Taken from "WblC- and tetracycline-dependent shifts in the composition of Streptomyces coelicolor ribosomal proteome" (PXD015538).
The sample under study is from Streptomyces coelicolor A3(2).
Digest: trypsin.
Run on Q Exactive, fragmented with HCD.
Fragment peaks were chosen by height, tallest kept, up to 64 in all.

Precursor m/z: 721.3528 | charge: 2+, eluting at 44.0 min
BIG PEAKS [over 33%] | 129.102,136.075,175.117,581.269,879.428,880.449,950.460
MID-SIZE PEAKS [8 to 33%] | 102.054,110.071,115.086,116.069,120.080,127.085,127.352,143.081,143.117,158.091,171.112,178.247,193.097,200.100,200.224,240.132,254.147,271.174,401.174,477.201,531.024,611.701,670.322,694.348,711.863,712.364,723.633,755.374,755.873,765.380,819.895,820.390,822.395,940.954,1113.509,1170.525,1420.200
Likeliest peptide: ASLGYANALYNER, probability 0.99
PTMs: none
Molecular formula: C63H96N18O21
Theoretical neutral mass: 1440.6997 Da
Precursor mass error: -6.0 ppm
Explained intensity: 47%
Bond coverage: 8 of 12
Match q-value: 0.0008
From protein: histidine kinase (cvnA2, O86522)
Location: 121-133
Protein's organism: Streptomyces coelicolor
Precursor neutral mass: 1440.691 Da
Annotated peaks: 102.054 [immonium E], 136.075 [immonium Y], 143.117 [internal LG-CO], 158.091 [y1-NH3], 171.112 [internal LG], 175.117 [y1], 254.147 [b3-H2O], 401.174 [y3-NH3], 581.269 [y4], 694.348 [y5], 765.380 [y6], 879.428 [y7], 950.460 [y8], 1113.509 [y9], 1170.525 [y10]